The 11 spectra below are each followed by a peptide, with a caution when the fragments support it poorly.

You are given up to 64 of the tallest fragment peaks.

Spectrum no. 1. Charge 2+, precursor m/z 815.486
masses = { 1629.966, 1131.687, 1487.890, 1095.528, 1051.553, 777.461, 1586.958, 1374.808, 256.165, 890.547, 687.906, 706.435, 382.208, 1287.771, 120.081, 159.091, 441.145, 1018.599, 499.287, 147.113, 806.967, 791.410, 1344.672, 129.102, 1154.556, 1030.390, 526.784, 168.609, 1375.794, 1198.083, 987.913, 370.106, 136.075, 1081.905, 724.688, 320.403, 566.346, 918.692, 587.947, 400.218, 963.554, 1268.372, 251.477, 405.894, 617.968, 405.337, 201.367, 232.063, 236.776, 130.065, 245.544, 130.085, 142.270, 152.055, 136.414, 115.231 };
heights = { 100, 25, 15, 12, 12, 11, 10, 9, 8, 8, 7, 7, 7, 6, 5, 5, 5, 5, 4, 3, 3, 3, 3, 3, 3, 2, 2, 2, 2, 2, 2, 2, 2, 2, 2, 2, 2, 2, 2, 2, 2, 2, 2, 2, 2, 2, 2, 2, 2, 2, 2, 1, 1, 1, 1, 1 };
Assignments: 120.081 = Imm-F | 129.102 = y1-H2O | 130.085 = y1-NH3 | 147.113 = y1 | 256.165 = b2 | 382.208 = b4-H2O | 400.218 = b4 | 499.287 = b5 | 566.346 = y10²⁺ | 687.906 = y13²⁺ | 777.461 = y7 | 806.967 = precursor-NH3²⁺ | 890.547 = y8 | 1018.599 = y9 | 1131.687 = y10 | 1287.771 = y12 | 1374.808 = y13 | 1487.890 = y14 | 1629.966 = precursor
Putative IDs:
1) [+43.0058]-VISGVLQLGNIAFKK (prob. 85%)
From protein: Myosin-9 (Myh9, Q8VDD5)

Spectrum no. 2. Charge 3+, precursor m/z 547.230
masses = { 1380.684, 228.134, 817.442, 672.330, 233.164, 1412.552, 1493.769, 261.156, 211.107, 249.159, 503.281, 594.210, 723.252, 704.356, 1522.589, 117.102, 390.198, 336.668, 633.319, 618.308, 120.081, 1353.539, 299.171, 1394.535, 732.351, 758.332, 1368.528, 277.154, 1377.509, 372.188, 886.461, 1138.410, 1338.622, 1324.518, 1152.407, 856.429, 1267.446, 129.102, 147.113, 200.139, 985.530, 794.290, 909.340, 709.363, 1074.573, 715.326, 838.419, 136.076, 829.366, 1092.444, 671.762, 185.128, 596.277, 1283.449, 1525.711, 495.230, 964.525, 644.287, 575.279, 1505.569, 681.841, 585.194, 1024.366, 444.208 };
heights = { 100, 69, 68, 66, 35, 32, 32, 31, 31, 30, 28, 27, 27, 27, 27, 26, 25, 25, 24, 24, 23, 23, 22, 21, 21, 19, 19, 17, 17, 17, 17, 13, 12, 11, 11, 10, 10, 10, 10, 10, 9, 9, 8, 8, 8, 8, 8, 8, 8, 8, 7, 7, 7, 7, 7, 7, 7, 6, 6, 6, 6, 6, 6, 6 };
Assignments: 129.102 = y1-H2O | 147.113 = y1 | 200.139 = a2 | 211.107 = b2-NH3 | 228.134 = b2 | 261.156 = y2 | 299.171 = b3 | 372.188 = y3-H2O | 390.198 = y3 | 503.281 = y4 | 594.210 = b5 | 618.308 = y5 | 715.326 = y6-NH3 | 723.252 = b6 | 732.351 = y6 | 794.290 = b7 | 829.366 = y7-NH3 | 1394.535 = y12-H2O | 1412.552 = y12 | 1522.589 = y13-H2O
Putative IDs:
1) VQALEEANNDLENK, carrying an iron(III) ion in place of three protons (+52.911 Da) at an undetermined site (prob. 90%)
From protein: Keratin, type I cytoskeletal 9 (KRT9, P35527)

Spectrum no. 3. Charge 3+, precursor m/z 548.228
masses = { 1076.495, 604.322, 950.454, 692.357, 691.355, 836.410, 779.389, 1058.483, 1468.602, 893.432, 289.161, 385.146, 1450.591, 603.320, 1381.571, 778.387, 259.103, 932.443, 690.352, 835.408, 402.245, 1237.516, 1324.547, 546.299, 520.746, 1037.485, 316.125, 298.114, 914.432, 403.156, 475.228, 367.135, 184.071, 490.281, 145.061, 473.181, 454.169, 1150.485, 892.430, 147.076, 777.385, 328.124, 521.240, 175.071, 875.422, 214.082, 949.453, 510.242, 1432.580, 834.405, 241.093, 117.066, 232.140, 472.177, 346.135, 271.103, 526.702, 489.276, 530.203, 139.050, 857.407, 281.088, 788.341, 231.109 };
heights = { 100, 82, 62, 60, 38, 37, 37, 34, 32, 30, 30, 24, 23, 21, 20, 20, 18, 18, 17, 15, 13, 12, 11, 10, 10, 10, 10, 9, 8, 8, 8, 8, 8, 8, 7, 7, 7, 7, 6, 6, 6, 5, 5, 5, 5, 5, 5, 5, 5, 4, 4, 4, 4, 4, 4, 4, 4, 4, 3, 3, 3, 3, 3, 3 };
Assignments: 147.076 = a2 | 175.071 = b2 | 1150.485 = y11 | 1237.516 = y12 | 1324.547 = y13 | 1381.571 = y14 | 1450.591 = y15-H2O | 1468.602 = y15
Putative IDs:
1) SSSGSSSSYGQHGS[+27.9949]GSR (prob. 5%)
2) SSSGSSSSYGQHGSGS[+27.9949]R (prob. 5%)
3) SSSGSSSS[+27.9949]YGQHGSGSR (prob. 5%)
4) SSSGSSS[+27.9949]SYGQHGSGSR (prob. 5%)

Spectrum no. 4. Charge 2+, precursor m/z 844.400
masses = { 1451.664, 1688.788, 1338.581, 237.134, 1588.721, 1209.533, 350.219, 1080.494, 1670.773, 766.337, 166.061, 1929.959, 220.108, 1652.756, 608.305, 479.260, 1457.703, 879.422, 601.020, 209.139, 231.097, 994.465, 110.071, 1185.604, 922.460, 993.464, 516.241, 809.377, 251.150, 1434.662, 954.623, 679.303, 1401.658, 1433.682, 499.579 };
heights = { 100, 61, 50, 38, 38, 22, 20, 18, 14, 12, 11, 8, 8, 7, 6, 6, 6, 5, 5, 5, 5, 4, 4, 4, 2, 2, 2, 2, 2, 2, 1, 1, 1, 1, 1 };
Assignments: 110.071 = Imm-H | 209.139 = a2 | 231.097 = y2 | 237.134 = b2 | 251.150 = HL internal | 350.219 = b3 | 479.260 = b4 | 516.241 = y4 | 608.305 = b5 | 679.303 = y5 | 766.337 = y6 | 809.377 = b7 | 879.422 = y7 | 922.460 = b8 | 993.464 = y8 | 1080.494 = y9 | 1209.533 = y10 | 1338.581 = y11 | 1451.664 = y12 | 1457.703 = b12 | 1588.721 = y13
Putative IDs:
1) VHLEESNLSYREPD (prob. 99%)
From protein: Lymphocyte-specific protein 1 (Lsp1, P19973)

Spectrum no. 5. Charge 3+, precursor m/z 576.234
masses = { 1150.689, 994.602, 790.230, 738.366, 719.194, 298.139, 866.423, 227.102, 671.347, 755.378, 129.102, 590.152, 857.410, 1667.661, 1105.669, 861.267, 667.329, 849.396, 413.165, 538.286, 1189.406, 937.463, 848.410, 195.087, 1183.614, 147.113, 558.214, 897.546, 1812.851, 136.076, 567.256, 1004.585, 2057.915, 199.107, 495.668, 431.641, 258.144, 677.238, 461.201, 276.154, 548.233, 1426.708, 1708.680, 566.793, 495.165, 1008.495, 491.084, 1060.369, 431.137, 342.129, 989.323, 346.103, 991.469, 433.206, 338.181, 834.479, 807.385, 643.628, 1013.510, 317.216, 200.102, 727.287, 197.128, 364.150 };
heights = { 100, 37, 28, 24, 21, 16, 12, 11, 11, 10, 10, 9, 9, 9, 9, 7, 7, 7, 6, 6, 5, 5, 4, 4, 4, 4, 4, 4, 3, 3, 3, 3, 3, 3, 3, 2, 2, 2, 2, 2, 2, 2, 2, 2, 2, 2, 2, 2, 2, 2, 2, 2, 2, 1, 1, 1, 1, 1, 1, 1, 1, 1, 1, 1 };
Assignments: 129.102 = y1-H2O | 136.076 = Imm-Y | 147.113 = y1 | 195.087 = b2 | 258.144 = y2-H2O | 276.154 = y2 | 364.150 = AEY internal | 431.137 = b8²⁺ | 491.084 = b4 | 495.165 = b9²⁺ | 538.286 = y4 | 590.152 = b5 | 667.329 = y5 | 719.194 = b6 | 738.366 = y6 | 790.230 = b7 | 848.410 = y7-H2O | 849.396 = y7-NH3 | 861.267 = b8 | 866.423 = y7 | 937.463 = y8 | 989.323 = b9 | 991.469 = y9-NH3 | 1008.495 = y9 | 1060.369 = b10 | 1189.406 = b11
Putative IDs:
1) GHQDVEAAQAEYVEK + an iron(III) ion in place of three protons (+52.911 Da) (site open) (prob. 90%)
From protein: Propionyl-CoA carboxylase beta chain, mitochondrial (Pccb, Q99MN9)

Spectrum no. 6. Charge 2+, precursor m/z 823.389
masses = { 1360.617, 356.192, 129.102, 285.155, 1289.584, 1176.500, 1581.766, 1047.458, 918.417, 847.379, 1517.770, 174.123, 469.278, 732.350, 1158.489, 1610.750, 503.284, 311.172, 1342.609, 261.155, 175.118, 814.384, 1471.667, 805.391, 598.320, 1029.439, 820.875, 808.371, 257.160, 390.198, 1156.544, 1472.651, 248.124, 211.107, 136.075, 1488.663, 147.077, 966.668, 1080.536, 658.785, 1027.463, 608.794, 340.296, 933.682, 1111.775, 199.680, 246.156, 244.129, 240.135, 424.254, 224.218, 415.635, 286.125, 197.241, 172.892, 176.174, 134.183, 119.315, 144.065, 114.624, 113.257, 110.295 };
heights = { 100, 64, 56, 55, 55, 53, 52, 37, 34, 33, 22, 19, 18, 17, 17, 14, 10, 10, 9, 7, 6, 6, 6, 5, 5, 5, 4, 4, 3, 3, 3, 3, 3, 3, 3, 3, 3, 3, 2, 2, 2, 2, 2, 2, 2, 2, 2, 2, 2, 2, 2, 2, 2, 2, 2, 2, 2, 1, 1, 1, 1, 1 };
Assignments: none
Putative IDs: no peptide assigned

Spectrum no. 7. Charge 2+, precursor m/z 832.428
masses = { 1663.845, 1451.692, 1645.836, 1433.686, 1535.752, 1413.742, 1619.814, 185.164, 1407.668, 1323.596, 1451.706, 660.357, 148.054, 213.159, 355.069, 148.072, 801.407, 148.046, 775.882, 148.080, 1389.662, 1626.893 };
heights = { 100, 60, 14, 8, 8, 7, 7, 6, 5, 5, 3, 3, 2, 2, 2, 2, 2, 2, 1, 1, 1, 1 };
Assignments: 185.164 = a2 | 213.159 = b2 | 660.357 = y6 | 775.882 = y14²⁺ | 1433.686 = y13-H2O | 1451.692 = y13 | 1663.845 = precursor
Putative IDs:
1) LVPELDTVVPLESSK and a calcium ion in place of two protons (+37.947 Da), position not fixed by the fragments (prob. 40%)

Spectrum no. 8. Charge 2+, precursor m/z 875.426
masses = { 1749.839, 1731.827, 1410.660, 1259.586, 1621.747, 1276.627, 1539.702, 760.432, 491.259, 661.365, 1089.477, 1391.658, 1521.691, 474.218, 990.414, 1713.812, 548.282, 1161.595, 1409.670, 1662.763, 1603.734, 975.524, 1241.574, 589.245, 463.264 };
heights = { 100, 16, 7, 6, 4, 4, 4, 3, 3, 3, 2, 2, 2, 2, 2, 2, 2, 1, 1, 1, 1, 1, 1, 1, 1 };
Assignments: 1259.586 = y11-H2O | 1391.658 = y12 | 1603.734 = y14-H2O | 1621.747 = y14 | 1749.839 = precursor
Putative IDs:
1) KETNLC[+57.0215]LSADVSE[+57.0215]AR (prob. 20%)
2) KETNLC[+57.0215]LSAD[+57.0215]VSEAR (prob. 15%)

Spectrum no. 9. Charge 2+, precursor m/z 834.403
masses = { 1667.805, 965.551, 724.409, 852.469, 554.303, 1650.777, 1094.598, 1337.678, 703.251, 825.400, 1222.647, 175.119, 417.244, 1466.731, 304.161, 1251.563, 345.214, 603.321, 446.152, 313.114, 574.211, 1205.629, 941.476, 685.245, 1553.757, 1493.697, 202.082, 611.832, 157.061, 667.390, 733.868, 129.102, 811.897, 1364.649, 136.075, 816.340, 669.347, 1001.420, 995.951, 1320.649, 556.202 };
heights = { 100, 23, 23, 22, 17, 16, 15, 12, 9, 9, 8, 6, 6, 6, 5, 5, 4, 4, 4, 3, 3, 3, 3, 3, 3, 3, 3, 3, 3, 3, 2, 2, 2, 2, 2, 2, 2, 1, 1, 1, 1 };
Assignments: 175.119 = y1 | 202.082 = b2 | 304.161 = y2 | 313.114 = b3-H2O | 417.244 = y3 | 446.152 = b4 | 554.303 = y4 | 556.202 = b5-H2O | 574.211 = b5 | 603.321 = y10-NH3²⁺ | 611.832 = y10²⁺ | 667.390 = y5 | 669.347 = y11²⁺ | 685.245 = b6-H2O | 703.251 = b6 | 724.409 = y6 | 733.868 = y12²⁺ | 816.340 = b7 | 825.400 = precursor-H2O²⁺ | 852.469 = y7 | 965.551 = y8 | 1001.420 = b9 | 1094.598 = y9 | 1205.629 = y10-NH3 | 1222.647 = y10 | 1251.563 = b11 | 1320.649 = y11-NH3 | 1337.678 = y11 | 1364.649 = b12 | 1466.731 = y12 | 1493.697 = b13 | 1553.757 = y13 | 1667.805 = precursor
Putative IDs:
1) [+57.0215]-GSEDQELQGLHLER (prob. 80%)

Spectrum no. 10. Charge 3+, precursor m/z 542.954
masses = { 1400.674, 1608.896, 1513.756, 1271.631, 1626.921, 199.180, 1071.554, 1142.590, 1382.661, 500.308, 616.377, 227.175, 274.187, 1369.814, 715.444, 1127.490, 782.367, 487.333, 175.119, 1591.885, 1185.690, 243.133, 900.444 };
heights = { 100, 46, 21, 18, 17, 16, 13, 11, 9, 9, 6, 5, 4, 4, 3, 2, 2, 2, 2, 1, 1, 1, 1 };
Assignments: none
Putative IDs: no reliable match

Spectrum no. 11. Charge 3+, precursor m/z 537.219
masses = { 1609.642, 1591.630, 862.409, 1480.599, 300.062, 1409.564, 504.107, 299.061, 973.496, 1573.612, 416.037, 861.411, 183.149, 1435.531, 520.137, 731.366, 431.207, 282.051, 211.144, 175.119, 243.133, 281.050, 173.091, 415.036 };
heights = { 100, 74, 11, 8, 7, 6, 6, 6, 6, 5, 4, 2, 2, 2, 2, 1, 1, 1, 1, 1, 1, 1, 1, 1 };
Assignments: none
Putative IDs: unknown

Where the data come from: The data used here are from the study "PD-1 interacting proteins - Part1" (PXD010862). The biological material was derived from Mus musculus. The study identifies proteins interacting with the coinhibitory receptor PD-1 in primary mouse CD4+ effector T cells by affinity purification of endogenously Twin-Strep-tagged PD-1 followed by mass spectrometry. Cells from PD-1-OST knock-in mice and from wild-type control mice were left unstimulated or treated with pervanadate for 2, 5 or 15 min, in three independent biological replicates. For digestion, trypsin was used. The instrument used was Orbitrap Fusion Lumos. Charge deconvolution was applied to those fragments whose charge was readable.